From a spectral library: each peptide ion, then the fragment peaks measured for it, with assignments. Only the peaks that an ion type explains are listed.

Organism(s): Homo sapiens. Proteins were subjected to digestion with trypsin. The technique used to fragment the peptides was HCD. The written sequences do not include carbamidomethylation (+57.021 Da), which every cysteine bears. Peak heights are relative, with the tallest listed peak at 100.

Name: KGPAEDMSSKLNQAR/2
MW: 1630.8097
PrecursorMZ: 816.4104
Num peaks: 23
169.098 7 b2-17
175.119 32 y1
226.119 6 internal GPA
246.157 8 y2
298.141 6 internal PAE
354.215 7 b4
355.162 6 internal GPAE
374.215 6 y3
483.256 13 b5
488.259 12 y4
598.284 29 b6
601.340 10 y5
723.855 72 y13^2+
729.326 9 b7
729.440 6 y6
752.367 100 y14^2+
798.344 6 b8-18
807.908 74 precursor-17^2+
903.502 20 y8
1034.544 25 y9
1149.570 21 y10
1278.609 11 y11
1503.716 6 y14
Chance of being right: 0.99

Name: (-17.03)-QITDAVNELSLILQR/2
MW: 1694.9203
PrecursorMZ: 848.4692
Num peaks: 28
158.094 16 y1-17
173.129 15 internal LS-28
175.120 84 y1
187.072 10 internal DA
197.129 57 a2
199.073 18 internal TD-18
201.124 31 internal LS
217.083 74 internal TD
225.123 45 b2
227.177 14 internal LI
242.152 20 internal LQ
244.094 22 internal NE
286.151 22 y2-17
288.120 37 internal TDA
296.199 9 internal LSL-18
303.181 17 y2
308.162 16 b3-18
314.210 16 internal LSL
326.173 36 b3
357.179 8 internal NEL
416.264 39 y3
423.188 48 b4-18
441.198 100 b4
512.237 30 b5
529.348 19 y4
729.460 33 y6
842.549 18 y7
1085.644 17 y9
Chance of being right: 0.99

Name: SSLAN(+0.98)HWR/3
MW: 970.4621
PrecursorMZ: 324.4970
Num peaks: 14
110.072 46 Imm-H
147.077 33 a2
158.093 17 y1-17
175.072 17 b2
175.119 100 y1
249.632 36 y3^2+
307.144 19 y4^2+
342.664 46 y5^2+
361.198 22 y2
399.207 33 y6^2+
442.722 19 y7^2+
498.256 42 y3
613.286 37 y4
684.322 79 y5
Chance of being right: 0.99

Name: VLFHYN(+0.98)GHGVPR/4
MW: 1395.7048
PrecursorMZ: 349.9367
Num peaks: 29
110.073 99 Imm-H
120.083 45 Imm-F
136.078 22 Imm-Y
175.121 15 y1
185.167 25 a2
195.090 5 internal GH
255.148 18 y2-17
257.143 11 internal FH-28
272.175 37 y2
273.139 21 internal HY-28
283.167 23 y5^2+
285.138 40 internal FH
294.159 16 internal HGV
301.133 25 internal HY
311.679 28 y6^2+
346.506 75 y9^3+
369.194 31 y7^2+
371.245 11 y3
395.529 30 y10^3+
398.224 11 internal LFH
428.267 100 y4
433.224 15 y11^3+
442.215 8 y8-17^2+
450.726 40 y8^2+
473.185 10 internal HYN(+0.98)G
519.257 37 y9^2+
622.349 24 y6
737.378 45 y7
900.446 31 y8
Chance of being right: 0.99